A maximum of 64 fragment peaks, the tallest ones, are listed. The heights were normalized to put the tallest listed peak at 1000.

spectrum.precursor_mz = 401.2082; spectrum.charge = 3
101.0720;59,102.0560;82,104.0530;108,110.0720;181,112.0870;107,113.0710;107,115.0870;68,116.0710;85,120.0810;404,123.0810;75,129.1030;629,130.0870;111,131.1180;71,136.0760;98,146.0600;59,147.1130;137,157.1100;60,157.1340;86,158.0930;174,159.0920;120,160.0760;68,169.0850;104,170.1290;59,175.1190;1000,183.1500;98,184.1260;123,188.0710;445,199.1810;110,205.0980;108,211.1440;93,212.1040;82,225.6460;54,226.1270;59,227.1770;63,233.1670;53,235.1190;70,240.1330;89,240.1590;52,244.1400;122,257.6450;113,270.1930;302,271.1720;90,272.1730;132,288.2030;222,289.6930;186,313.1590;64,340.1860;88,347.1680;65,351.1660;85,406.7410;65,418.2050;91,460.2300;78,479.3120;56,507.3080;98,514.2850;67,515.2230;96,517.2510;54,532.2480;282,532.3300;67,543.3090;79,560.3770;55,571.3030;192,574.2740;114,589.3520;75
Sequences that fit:
1) RLPM[Oxidation]GVNAGDR [almost certain]
Elemental formula: C48H84N18O16S; Monoisotopic mass: 1200.6033 Da; Bond coverage: 8 of 10; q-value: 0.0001; Protein: Chaperonin (NCU04334, Q7RX42); Location: 62-72; Precursor neutral mass: 1200.603 Da; Stretches of unproven order: R1-L2, G9-D10
Peak annotations:
ion	m/z
imm. M	104.0530
imm. R-NH3	112.0870
y1-H2O	157.1100
y1-NH3	158.0930
y1	175.1190
b3^2	184.1260
b4^2	257.6450
b2	270.1930
y3	347.1680
y4	418.2050
b5-CH4SO	507.3080
b4	514.2850
y5-NH3	515.2230
y5	532.2480
a5	543.3090
b5	571.3030

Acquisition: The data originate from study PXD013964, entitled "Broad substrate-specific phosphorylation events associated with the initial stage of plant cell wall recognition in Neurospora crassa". Sampled organism(s): Neurospora crassa. Enzymatic digestion was performed using trypsin. Which instrument? Q Exactive.